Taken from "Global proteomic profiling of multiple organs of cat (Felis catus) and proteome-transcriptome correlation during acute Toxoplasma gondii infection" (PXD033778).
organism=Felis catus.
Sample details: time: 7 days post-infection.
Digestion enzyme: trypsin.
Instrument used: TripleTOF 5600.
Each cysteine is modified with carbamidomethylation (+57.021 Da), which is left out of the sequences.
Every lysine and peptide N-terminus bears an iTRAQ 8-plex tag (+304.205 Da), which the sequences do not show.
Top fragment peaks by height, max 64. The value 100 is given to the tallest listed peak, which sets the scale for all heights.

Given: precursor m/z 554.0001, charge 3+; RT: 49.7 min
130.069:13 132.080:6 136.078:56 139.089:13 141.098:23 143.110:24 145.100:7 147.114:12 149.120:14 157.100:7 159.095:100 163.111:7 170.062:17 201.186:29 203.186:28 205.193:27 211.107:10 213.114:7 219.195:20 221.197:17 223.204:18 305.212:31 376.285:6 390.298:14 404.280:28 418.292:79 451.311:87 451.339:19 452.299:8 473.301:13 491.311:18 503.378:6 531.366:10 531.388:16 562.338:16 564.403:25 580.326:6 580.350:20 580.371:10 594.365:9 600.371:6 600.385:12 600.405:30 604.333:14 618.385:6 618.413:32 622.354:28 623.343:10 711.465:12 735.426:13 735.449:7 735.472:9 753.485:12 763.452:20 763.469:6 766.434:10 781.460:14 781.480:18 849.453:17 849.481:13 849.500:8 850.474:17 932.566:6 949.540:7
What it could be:
1. IISYLWEK [firm]
Elemental formula: C66[13C]14H126N16[15N]2O19
Precursor error: -4.4 ppm
Share of listed intensity explained: 42%
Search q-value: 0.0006
Protein match: KIAA0319 like (KIAA0319L, A0ABI7ZL19)
Residues: 631-638
Precursor neutral mass: 1658.978 Da
Order not fixed by the main ion series: none
Labelled peaks: imm Y at 136.078; imm W at 159.095; intact tag at 305.212; a1 at 390.298; b1 at 418.292; y1 at 451.311; a2 at 503.378; b2 at 531.388; y2 at 580.371; b3-H2O at 600.405; b3 at 618.413; a4 at 753.485; b4-H2O at 763.469; y3 at 766.434; b4 at 781.480